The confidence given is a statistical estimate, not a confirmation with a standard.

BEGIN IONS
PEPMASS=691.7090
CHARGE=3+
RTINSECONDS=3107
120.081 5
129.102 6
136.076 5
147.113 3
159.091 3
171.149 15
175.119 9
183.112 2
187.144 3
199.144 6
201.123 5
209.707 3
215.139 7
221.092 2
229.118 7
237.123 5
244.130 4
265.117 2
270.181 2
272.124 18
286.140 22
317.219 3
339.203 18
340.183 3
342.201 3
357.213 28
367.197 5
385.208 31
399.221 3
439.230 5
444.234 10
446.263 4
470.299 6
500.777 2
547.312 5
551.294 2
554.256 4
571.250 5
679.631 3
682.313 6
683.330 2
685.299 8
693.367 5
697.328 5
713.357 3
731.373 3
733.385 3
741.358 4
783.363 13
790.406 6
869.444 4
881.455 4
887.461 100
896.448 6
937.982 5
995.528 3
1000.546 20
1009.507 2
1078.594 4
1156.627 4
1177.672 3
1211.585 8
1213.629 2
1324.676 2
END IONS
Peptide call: VVTLAQHISEVITQDYTR - near certain
Mods: none; Calculated mass: 2072.0902 Da; Share of listed intensity explained: 40%; Bond coverage: 12 of 17; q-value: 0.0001; Protein match: Nuclear receptor corepressor 2 (NCOR2, Q9Y618); Location: 2129-2146; Species: Homo sapiens; Observed mass: 2072.105 Da
Ion assignments: 175.119 (y1) | 439.230 (y3) | 554.256 (y4) | 682.313 (y5) | 783.363 (y6) | 896.448 (y7) | 995.528 (y8) | 1211.585 (y10) | 1324.676 (y11) | 731.373 (y12++) | 887.461 (y15++) | 937.982 (y16++) | 199.144 (b2) | 1078.594 (b10) | 1177.672 (b11) | 171.149 (a2) | 342.201 (int(EVI)) | 136.076 (Y immonium)

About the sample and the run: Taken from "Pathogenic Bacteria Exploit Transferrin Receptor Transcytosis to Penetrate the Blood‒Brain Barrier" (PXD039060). The specimen is from Homo sapiens. Sample conditions: strain: HBMEC (human brain microvascular endothelial cells). Proteins were subjected to digestion with trypsin. Note that the data were acquired on Q Exactive HF with HCD fragmentation.